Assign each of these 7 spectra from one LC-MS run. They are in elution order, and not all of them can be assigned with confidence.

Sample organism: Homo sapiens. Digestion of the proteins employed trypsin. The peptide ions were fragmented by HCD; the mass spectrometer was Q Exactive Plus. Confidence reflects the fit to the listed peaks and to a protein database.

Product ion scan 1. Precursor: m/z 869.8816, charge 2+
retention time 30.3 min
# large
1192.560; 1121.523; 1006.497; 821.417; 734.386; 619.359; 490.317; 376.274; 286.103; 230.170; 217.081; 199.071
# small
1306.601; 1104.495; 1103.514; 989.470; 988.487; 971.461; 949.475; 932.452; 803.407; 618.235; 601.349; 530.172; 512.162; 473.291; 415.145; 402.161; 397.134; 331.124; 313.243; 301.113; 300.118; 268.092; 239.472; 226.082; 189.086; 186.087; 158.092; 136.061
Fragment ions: y(1) +K[+229.1629] 376.274, y(2) +N 490.317, y(3) +E 619.359, y(4) +D 734.386, y(5) +S 821.417, y(6) +Q 949.475, y(7) +G 1006.497, y(8) +D 1121.523, y(9) +A 1192.560, y(10) +N 1306.601, b(2) +DT 217.081, b(6) 618.235, y(2)-NH3 473.291, y(3)-H2O 601.349, y(5)-H2O 803.407, y(6)-NH3 932.452, y(7)-H2O 988.487, y(7)-NH3 989.470, y(8)-H2O 1103.514, y(8)-NH3 1104.495, b(2)-H2O 199.071, b(3)-H2O 286.103, b(4)-H2O 415.145, b(5)-NH3 530.172, a(2) 189.086, int. NA-CO 158.092, int. NA 186.087, int. NAD 301.113, int. SEN 331.124, int. SENA 402.161, cleaved tag 230.170
Candidate sequences:
* DTSENADGQSDENK[+229.1629] - high
Formula: C64[13C]4H108N19[15N]O33 | Precursor error: -0.3 ppm | Matched intensity: 90% | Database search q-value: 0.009 | Protein match: Matrin-3 (MATR3, P43243) | Protein's organism: Homo sapiens | Precursor neutral mass: 1737.749 Da

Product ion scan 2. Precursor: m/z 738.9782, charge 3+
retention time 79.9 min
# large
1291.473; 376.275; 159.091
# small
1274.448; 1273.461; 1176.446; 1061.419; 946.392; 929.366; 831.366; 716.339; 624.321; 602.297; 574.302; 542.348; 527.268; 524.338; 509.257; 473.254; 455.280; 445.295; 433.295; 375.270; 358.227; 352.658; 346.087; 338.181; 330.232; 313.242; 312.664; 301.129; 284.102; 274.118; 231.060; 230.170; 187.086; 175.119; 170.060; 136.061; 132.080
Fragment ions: y(1) +K[+229.1629] 376.275, y(2) +C[+47.9847] 527.268, y(3) +P 624.321, y(3)++ 312.664, b(1) +[+229.1629]-Q 358.227, b(2) +D 473.254, b(3) +E 602.297, b(4) +N 716.339, b(5) +D 831.366, b(6) +D 946.392, b(7) +D 1061.419, b(8) +D 1176.446, b(9) +D 1291.473, y(2)-H2O 509.257, b(9)-H2O 1273.461, b(9)-NH3 1274.448, a(1) 330.232, a(3) 574.302, int. DD 231.060, int. WN 301.129, int. DDD 346.087, Imm-W 159.091, cleaved tag 230.170
Candidate sequences:
* [+229.1629]-QDENDDDDDWNPC[+47.9847]K[+229.1629] - fairly high
Formula: C83[13C]8H133N21[15N]2O39S | Precursor error: +3.0 ppm | Matched intensity: 83% | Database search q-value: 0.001 | Protein match: Importin subunit beta-1 (KPNB1, Q14974) | Protein's organism: Homo sapiens | Precursor neutral mass: 2213.913 Da

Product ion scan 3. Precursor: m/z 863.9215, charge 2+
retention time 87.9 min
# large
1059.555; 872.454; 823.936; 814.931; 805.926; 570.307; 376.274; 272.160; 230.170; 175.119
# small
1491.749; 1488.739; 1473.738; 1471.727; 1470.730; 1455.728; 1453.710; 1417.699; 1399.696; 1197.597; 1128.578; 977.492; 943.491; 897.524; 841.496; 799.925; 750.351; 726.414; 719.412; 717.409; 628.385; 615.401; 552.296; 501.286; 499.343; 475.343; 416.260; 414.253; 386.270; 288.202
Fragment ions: y(1) +R 175.119, y(7) 750.351, y(10) +PVI 1059.555, b(2) +[+229.1629]-PS 414.253, b(3) +S 501.286, b(7) 977.492, y(11)-H3PO4 1128.578, b(4)-H3PO4 570.307, parent-H3PO4++ 814.931, cleaved tag 230.170
Candidate sequences:
* [+229.1629]-PSSS[+79.9663]PVIFAGGQDR - medium
Precursor neutral mass: 1725.828 Da

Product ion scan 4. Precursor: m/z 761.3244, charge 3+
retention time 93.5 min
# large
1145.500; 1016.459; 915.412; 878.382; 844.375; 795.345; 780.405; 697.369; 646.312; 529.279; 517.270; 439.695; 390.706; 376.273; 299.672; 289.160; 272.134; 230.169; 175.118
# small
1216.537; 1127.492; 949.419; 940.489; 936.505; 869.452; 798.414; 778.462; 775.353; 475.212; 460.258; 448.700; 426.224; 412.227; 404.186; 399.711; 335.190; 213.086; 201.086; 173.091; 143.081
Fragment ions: y(1) +R 175.118, y(2) +N 289.160, y(3) +D 404.186, y(4) +L 517.270, y(5) +E 646.312, y(6) +E 775.353, b(2) +[+229.1629]-TE 460.258, b(5) +S[+79.9663]PA 795.345, y(2)-NH3 272.134, y(7)-H3PO4 844.375, y(8)-H3PO4 915.412, y(9)-H3PO4 1016.459, y(10)-H3PO4 1145.500, y(11)-H3PO4 1216.537, b(3)-H3PO4 529.279, b(5)-H3PO4 697.369, b(6)-H3PO4 798.414, b(6)-H2O 878.382, b(7)-H3PO4 869.452, b(7)-H2O 949.419, b(8)-H3PO4 940.489, int. AA 143.081, int. AT 173.091, int. AE 201.086, cleaved tag 230.169
Candidate sequences:
* [+229.1629]-TES[+79.9663]PATAAETAS[+79.9663]EELDNR selected as M+1 - high
Formula: C83[13C]4H144N23[15N]O43P2 | Matched intensity: 71% | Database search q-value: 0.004 | Protein match: Structural maintenance of chromosomes protein 4 (SMC4, Q9NTJ3) | Protein's organism: Homo sapiens | Precursor neutral mass: 2280.951 Da (M+1 peak)

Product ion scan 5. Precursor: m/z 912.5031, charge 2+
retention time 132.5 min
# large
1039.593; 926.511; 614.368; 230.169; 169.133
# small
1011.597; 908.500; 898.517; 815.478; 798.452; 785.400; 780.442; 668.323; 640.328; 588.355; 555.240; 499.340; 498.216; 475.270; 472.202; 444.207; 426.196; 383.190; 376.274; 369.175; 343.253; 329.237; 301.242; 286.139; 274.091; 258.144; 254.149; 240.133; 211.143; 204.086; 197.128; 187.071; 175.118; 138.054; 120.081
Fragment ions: y(8) 785.400, b(1) +[+229.1629]-V 329.237, b(3) +GL 499.340, b(4) +D 614.368, b(6) +PS 798.452, b(7) +Q 926.511, b(8) +L 1039.593, b(6)-H2O 780.442, b(7)-H2O 908.500, a(1) 301.242, a(7) 898.517, a(8) 1011.597, int. PV-CO 169.133, int. GE 187.071, int. PV 197.128, int. LP 211.143, int. PVG 254.149, int. GLD 286.139, int. GLDP 383.190, int. PVGEN[+0.9840] 498.216, int. PVGEN[+0.9840]G 555.240, cleaved tag 230.169
Candidate sequences:
* [+229.1629]-VGLDPSQLPVGEN[+0.9840]GIV - medium
Precursor neutral mass: 1822.992 Da

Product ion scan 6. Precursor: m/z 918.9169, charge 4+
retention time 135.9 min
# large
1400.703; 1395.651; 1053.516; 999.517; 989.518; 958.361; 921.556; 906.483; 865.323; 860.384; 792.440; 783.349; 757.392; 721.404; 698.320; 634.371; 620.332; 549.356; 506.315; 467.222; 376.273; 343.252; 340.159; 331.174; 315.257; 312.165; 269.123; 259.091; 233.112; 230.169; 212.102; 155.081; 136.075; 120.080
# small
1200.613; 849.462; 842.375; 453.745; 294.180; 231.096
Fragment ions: y(2) +VD 233.112, b(1) +[+229.1629]-L 343.252, b(2) +Y 506.315, b(3) +Q 634.371, b(4) +S 721.404, b(5) +A 792.440, b(6) +G 849.462, b(7) +G 906.483, b(8) +M[+15.9949] 1053.516, b(12) 1395.651, b(8)-CH4SO 989.518, b(11)-CH4SO 1200.613, a(1) 315.257, int. PGG 212.102, int. PGGG 269.123, int. PGGGA 340.159, Imm-F 120.080, Imm-Y 136.075, cleaved tag 230.169
Candidate sequences:
* [+229.1629]-LYQSAGGM[+15.9949]PGGMPGGFPGGGAPPS[+79.9663]GGASSGPTIEEVD selected as M+1 - very low
* [+229.1629]-LYQSAGGM[+15.9949]PGGMPGGFPGGGAPPSGGAS[+79.9663]SGPTIEEVD selected as M+1 - very low
* [+229.1629]-LYQSAGGM[+15.9949]PGGMPGGFPGGGAPPSGGASS[+79.9663]GPTIEEVD selected as M+1 - very low
* [+229.1629]-LYQSAGGM[+15.9949]PGGMPGGFPGGGAPPSGGASSGPT[+79.9663]IEEVD selected as M+1 - very low
Protein match: Heat shock cognate 71 kDa protein (HSPA8, P11142) | Protein's organism: Homo sapiens | Precursor neutral mass: 3671.638 Da (M+1 peak)

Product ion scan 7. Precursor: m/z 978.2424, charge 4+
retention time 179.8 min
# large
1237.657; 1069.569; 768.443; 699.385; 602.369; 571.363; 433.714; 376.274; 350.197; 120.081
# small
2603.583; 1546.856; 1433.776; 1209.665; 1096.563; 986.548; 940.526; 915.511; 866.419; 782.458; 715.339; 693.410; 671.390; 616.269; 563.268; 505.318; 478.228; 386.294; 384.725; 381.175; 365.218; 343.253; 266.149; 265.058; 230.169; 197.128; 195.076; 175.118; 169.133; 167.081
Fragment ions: y(1) +K[+229.1629] 376.274, y(2) +E 505.318, y(3) +P 602.369, y(5) +PS[+79.9663] 866.419, y(5)++ 433.714, b(1) +[+229.1629]-I 343.253, b(3) +LD 571.363, b(5) +PN 782.458, b(7) +TG 940.526, b(8) +E 1069.569, b(10) +PA 1237.657, b(12) +PV 1433.776, b(13) +L 1546.856, y(4)-H3PO4 671.390, y(5)-H3PO4 768.443, y(5)-H3PO4++ 384.725, y(6)-H3PO4 915.511, y(7)-H3PO4 986.548, a(10) 1209.665, int. PV-CO 169.133, int. PV 197.128, int. S[+79.9663]P 265.058, int. PAP 266.149, int. PAPV 365.218, int. PPAD 381.175, int. PPPAD 478.228, Imm-F 120.081, cleaved tag 230.169
Candidate sequences:
* [+229.1629]-ILDPNTGEPAPVLSS[+79.9663]PPPADVSTFLAFPS[+79.9663]PEK[+229.1629] selected as M+1 - low
* [+229.1629]-ILDPNTGEPAPVLSSPPPADVS[+79.9663]TFLAFPS[+79.9663]PEK[+229.1629] selected as M+1 - very low
* [+229.1629]-ILDPNTGEPAPVLSSPPPADVST[+79.9663]FLAFPS[+79.9663]PEK[+229.1629] selected as M+1 - very low
* [+229.1629]-ILDPNTGEPAPVLS[+79.9663]SPPPADVSTFLAFPS[+79.9663]PEK[+229.1629] selected as M+1 - very low
Protein match: Ran GTPase-activating protein 1 (RANGAP1, P46060) | Protein's organism: Homo sapiens | Precursor neutral mass: 3908.940 Da (M+1 peak)